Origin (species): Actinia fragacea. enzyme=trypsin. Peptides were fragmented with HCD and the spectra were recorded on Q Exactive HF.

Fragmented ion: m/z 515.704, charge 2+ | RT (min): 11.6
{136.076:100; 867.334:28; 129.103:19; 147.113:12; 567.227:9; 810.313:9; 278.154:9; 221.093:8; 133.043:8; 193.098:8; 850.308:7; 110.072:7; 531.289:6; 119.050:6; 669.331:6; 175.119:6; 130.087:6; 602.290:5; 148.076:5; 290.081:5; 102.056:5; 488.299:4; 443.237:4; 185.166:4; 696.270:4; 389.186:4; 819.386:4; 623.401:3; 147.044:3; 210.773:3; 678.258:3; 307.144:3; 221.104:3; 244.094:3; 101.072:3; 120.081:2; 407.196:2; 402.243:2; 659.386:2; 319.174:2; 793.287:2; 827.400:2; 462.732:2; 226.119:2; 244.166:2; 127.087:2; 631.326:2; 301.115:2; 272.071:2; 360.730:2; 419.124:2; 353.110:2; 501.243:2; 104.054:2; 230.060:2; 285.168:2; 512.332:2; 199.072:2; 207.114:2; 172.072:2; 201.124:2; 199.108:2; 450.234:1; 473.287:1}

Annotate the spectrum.
y1 147.113; y2 278.154; y3 407.196; y4 567.227; y5 696.270; y6 810.313; y7 867.334; b2 221.093; y1-H2O 129.103; y1-NH3 130.087; y3-H2O 389.186; y5-H2O 678.258; y6-NH3 793.287; y7-NH3 850.308; a2 193.098; a3 307.144; int GN 172.072; int NE 244.094; int EC[Carbamidomethyl]-H2O 272.071; int EC[Carbamidomethyl] 290.081; int GNE 301.115; int EC[Carbamidomethyl]E 419.124; imm. E 102.056; imm. M 104.054; imm. C(cam) 133.043; imm. Y 136.076

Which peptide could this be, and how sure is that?
YGNEC[Carbamidomethyl]EMK
Posterior probability: 0.99

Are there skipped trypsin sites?
No missed cleavages.